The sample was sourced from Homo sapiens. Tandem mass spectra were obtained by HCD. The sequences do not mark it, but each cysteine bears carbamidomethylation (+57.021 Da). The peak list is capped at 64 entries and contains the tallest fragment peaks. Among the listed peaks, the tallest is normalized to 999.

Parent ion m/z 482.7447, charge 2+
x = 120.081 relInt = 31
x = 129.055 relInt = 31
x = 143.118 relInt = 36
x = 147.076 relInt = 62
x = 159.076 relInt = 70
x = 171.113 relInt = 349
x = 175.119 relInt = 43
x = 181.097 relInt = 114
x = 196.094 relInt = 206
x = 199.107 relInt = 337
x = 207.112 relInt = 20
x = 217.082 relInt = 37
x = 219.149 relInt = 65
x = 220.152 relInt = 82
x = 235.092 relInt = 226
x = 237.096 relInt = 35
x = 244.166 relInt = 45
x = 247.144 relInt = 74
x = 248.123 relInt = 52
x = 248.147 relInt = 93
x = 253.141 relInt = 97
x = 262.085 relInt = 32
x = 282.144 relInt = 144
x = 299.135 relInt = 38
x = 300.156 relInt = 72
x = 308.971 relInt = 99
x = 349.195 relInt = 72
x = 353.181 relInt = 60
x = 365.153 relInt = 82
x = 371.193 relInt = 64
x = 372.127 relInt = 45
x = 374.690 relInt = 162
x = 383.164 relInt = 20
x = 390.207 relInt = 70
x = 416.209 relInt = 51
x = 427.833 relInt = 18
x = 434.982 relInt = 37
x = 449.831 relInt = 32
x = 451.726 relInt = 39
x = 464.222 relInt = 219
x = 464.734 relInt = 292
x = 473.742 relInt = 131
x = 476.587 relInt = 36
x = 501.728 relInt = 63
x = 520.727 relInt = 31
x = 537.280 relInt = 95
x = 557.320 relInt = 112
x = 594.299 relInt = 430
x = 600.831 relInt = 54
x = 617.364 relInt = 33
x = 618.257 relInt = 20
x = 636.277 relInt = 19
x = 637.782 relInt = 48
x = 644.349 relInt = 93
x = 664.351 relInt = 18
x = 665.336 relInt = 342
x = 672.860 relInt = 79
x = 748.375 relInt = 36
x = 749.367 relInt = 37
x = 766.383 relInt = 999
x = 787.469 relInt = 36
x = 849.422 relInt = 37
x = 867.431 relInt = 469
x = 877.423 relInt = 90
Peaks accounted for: y_1 +R (175.119), y_3 +SQ (390.207), y_4 +F (537.280), y_5 +G (594.299), y_6 +A (665.336), y_7 +T (766.383), y_8 +T (867.431), b_2 +PT (199.107), b_3 +T (300.156), b_4 +A (371.193), y_7-H2O (748.375), y_7-H2O++ (374.690), y_8-H2O (849.422), b_2-H2O (181.097), b_3-H2O (282.144), b_4-H2O (353.181), a_2 (171.113), p-H2O++ (473.742), immonium F (120.081)
Candidates:
1. PTTAGFSQR, confident
Elemental formula: C41H65N13O14; Monoisotopic mass: 963.4774 Da; Protein: C-Jun-amino-terminal kinase-interacting protein 3 (MAPK8IP3, Q9UPT6); Residues: 603-611